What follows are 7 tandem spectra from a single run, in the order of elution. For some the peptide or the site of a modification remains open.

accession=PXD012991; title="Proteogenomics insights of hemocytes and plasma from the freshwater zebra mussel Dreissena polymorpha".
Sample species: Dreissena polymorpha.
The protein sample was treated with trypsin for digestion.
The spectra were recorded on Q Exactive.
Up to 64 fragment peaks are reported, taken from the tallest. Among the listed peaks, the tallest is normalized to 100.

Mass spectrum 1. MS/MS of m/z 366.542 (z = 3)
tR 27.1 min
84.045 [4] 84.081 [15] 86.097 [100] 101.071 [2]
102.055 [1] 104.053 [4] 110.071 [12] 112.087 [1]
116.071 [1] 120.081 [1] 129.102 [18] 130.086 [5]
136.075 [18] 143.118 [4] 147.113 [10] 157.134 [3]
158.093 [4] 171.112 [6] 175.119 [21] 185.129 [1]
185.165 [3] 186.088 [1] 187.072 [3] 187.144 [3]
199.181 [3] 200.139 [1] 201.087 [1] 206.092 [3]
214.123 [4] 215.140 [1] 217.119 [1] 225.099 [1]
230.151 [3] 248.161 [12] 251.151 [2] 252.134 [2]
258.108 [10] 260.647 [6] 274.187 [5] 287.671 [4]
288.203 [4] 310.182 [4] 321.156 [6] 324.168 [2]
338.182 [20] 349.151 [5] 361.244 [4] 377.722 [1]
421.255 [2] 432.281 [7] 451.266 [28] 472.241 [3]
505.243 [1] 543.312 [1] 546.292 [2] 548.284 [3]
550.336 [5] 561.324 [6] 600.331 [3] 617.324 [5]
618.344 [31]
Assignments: 86.097 is imm(L/I); 451.266 is y3; 175.119 is y1; 338.182 is y2; 136.075 is imm(Y); 84.081 is imm(K-NH3); 321.156 is y2-NH3; 550.336 is y4; 349.151 is internal QGY; 84.045 is imm(Q-NH3); 158.093 is y1-NH3; 548.284 is b5; 101.071 is imm(Q); 200.139 is b2; 186.088 is internal QG; 112.087 is imm(R-NH3)
Leading candidate: AKQGYVIYR
ID confidence: fair, 80%
Observed mass: 1096.604 Da

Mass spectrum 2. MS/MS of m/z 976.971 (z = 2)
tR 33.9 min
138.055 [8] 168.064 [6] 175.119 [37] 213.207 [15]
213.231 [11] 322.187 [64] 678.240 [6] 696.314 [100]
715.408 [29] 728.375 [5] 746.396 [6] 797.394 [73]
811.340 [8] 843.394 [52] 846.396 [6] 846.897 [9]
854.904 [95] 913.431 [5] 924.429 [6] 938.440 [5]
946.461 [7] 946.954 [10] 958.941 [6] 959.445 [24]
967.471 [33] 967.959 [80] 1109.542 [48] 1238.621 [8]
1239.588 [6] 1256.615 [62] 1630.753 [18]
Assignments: nothing assigned
Leading candidate: unknown
Observed mass: 1951.927 Da

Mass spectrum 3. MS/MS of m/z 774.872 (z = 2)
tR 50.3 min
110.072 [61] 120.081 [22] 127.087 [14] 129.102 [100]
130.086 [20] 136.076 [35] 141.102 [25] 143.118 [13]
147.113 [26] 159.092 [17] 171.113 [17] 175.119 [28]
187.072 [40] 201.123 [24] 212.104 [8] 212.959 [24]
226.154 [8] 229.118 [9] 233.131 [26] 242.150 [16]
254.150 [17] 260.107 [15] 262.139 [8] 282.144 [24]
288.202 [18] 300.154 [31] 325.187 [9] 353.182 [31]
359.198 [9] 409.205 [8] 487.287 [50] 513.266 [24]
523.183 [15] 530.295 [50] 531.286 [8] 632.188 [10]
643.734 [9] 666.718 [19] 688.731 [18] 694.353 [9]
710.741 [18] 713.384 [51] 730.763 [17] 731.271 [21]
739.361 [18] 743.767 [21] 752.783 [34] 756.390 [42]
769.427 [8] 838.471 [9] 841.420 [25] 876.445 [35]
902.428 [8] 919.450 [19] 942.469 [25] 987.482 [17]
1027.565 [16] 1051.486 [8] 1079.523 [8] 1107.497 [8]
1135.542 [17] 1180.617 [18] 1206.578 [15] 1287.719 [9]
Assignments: nothing assigned
Leading candidate: unknown
Observed mass: 1547.729 Da

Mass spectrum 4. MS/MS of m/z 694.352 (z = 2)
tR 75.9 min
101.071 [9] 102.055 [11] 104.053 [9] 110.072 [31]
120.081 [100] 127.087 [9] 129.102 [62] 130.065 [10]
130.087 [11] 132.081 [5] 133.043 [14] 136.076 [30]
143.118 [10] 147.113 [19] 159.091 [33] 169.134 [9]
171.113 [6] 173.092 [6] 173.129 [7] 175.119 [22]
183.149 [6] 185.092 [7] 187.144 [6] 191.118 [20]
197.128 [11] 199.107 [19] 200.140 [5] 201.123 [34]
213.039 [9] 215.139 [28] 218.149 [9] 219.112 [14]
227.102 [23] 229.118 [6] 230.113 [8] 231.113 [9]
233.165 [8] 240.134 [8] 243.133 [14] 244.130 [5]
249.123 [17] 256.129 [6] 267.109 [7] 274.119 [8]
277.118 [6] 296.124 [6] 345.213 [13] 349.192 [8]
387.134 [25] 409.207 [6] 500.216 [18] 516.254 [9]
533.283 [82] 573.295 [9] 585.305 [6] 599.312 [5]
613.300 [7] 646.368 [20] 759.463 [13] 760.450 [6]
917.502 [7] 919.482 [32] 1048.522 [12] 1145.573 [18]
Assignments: 120.081 is imm(F); 533.283 is y4; 919.482 is y7; 215.139 is a2; 387.134 is internal PEC(cam); 175.119 is y1; 646.368 is y5; 500.216 is internal LPEC(cam); 1145.573 is y9; 133.043 is imm(C(cam)); 243.133 is b2; 1048.522 is y8; 102.055 is a1; 573.295 is y9++; 516.254 is y4-NH3; 613.300 is internal PEC(cam)LI
Leading candidate: ELPEC(cam)LIPFNR
ID confidence: good, 90%
Intensity explained: 42%; Bonds covered: 6 of 10; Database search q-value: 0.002; Protein match: Rho GTPase activating protein (DPMN_032732, A0A9D4RJ70); Protein positions: 277-287; Observed mass: 1386.689 Da; Order taken from the database: E1-L2, C5-L6, P8-N10

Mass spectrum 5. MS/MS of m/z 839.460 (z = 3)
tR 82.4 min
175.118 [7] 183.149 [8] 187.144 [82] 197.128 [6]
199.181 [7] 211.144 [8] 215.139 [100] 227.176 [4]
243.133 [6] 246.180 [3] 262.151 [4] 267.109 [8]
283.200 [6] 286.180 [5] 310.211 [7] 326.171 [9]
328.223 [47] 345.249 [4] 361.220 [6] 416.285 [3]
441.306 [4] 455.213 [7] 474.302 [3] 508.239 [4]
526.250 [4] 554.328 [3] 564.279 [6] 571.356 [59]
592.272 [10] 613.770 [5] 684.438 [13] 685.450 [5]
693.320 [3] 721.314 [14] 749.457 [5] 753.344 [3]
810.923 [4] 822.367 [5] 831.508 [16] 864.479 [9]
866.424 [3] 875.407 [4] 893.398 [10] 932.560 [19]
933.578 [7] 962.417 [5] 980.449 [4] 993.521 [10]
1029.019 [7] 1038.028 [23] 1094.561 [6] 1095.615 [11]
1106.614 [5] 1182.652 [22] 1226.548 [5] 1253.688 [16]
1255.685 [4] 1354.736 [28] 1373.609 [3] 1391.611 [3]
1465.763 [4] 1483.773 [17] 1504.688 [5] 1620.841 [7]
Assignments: nothing assigned
Leading candidate: unidentified
Observed mass: 2515.358 Da
Part of the spectrum fits: EIETAIKSETSGYLEDGYLAVVK, 3+, precursor 839.10. Ions: 243.133 is b2; 246.180 is y2; 345.249 is y3; 416.285 is y4; 749.457 is y7; 864.479 is y8; 993.521 is y9; 1106.614 is y10

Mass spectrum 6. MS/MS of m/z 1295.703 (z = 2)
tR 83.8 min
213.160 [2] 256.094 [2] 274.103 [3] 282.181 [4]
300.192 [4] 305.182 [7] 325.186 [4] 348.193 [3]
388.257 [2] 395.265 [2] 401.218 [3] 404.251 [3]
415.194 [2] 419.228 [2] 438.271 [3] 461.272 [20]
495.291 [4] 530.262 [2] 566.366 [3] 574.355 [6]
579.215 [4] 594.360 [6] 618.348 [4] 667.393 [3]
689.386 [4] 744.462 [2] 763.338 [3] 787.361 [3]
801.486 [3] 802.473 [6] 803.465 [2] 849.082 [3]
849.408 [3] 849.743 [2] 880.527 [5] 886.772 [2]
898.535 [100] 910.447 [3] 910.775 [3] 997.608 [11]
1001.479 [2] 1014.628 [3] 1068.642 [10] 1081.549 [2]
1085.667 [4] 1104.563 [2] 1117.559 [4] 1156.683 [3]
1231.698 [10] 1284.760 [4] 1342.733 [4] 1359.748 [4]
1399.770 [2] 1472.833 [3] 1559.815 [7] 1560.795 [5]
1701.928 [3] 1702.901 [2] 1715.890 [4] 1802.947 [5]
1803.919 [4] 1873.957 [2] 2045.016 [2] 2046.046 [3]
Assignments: nothing assigned
Leading candidate: no confident match
Observed mass: 2589.391 Da

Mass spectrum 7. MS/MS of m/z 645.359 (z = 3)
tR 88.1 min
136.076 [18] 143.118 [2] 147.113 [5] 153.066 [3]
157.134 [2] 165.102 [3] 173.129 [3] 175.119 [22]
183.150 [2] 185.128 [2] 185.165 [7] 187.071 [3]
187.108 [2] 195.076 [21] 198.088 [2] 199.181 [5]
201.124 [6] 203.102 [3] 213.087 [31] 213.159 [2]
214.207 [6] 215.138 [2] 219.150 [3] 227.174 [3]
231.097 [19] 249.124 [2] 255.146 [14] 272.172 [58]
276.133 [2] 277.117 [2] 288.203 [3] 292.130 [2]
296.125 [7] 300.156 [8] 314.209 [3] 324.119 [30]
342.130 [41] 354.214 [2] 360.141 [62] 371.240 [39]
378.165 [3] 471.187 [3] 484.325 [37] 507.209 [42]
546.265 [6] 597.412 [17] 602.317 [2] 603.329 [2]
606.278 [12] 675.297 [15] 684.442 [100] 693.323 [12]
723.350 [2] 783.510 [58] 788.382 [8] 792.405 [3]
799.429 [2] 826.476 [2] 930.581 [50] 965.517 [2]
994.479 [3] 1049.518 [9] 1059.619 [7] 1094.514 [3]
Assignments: nothing assigned
Leading candidate: no confident match
Observed mass: 1933.055 Da